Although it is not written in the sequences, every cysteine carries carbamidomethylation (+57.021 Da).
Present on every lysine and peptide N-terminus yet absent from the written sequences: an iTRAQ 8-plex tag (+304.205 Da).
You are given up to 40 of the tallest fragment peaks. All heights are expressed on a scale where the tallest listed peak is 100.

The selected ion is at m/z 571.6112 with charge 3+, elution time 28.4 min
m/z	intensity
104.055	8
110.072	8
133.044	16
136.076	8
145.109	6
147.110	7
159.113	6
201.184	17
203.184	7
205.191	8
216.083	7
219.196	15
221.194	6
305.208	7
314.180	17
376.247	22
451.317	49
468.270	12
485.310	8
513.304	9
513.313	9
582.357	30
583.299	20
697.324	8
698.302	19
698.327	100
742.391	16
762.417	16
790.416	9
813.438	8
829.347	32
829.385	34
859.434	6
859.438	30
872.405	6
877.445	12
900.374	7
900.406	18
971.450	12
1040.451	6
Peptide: YDDMAACMK
Estimated confidence: very strong
Not ruled out: n/a
Molecular formula: C58[13C]14H117N17[15N]2O22S3 | Calculated monoisotopic mass: 1711.8193 Da | Precursor error: -4.4 ppm | Share of listed intensity explained: 53% | Source protein: 14-3-3 domain-containing protein (YWHAZ, A0ABI7YC41) | Measured neutral mass: 1711.812 Da | Order taken from the database: none
Assigned peaks:
104.055	8	imm. M
110.072	8	n/a
133.044	16	imm. C(cam)
136.076	8	imm. Y
145.109	6	n/a
147.110	7	n/a
159.113	6	n/a
201.184	17	n/a
203.184	7	n/a
205.191	8	n/a
216.083	7	n/a
219.196	15	n/a
221.194	6	n/a
305.208	7	n/a
314.180	17	n/a
376.247	22	n/a
451.317	49	y1
468.270	12	b1
485.310	8	n/a
513.304	9	n/a
513.313	9	n/a
582.357	30	y2
583.299	20	b2
697.324	8	n/a
698.302	19	n/a
698.327	100	b3
742.391	16	y3
762.417	16	n/a
790.416	9	n/a
813.438	8	y4
829.347	32	n/a
829.385	34	b4
859.434	6	n/a
859.438	30	n/a
872.405	6	a5
877.445	12	n/a
900.374	7	n/a
900.406	18	b5
971.450	12	b6
1040.451	6	n/a

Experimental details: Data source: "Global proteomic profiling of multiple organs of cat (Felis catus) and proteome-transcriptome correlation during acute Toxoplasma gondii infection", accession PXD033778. Species: Felis catus. Sample conditions: time: 7 days post-infection. Protease for the digest: trypsin. Instrument = TripleTOF 5600.